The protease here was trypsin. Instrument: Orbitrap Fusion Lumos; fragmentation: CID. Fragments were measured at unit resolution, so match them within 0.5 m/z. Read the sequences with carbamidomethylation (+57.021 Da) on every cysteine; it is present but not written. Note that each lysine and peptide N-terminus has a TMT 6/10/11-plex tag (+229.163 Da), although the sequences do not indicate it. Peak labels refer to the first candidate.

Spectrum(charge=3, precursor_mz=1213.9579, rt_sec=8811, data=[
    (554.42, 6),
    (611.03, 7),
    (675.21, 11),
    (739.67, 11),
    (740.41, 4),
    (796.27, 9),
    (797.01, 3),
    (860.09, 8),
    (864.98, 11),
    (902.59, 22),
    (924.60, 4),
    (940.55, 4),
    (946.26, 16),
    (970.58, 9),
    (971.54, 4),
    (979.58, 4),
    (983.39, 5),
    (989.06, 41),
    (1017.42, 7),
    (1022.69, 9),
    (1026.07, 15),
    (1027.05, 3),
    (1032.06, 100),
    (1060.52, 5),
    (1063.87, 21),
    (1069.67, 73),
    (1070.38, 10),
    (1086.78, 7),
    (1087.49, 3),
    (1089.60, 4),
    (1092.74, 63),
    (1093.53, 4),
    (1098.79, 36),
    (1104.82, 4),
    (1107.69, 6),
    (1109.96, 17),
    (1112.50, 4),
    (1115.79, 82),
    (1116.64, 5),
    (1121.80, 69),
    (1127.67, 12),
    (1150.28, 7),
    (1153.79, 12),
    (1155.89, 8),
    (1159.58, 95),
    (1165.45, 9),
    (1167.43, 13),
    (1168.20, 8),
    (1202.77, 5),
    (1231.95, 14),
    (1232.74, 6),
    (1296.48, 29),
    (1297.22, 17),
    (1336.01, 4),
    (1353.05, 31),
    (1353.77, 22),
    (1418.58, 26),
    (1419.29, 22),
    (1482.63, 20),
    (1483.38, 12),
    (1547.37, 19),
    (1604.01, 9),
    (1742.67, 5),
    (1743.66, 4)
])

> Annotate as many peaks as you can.
554.42,b7 2+
611.03,b8 2+
675.21,b9 2+
739.67,b10 2+
796.27,b11 2+
860.09,b12 2+
902.59,b18 3+
946.26,b19 3+
970.58,b6
971.54,b6 isotope
979.58,b14-H2O 2+
1069.67,b22 3+
1089.60,b7-H2O
1107.69,b7
1127.67,b24 3+
1167.43,b15 2+
1231.95,b16 2+
1296.48,b17 2+
1336.01,y20 2+
1353.05,b18 2+
1418.58,b19 2+
1482.63,b20 2+

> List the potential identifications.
{"LEQNQQHLQELQQEKEELMQELSSLE": "almost certain"}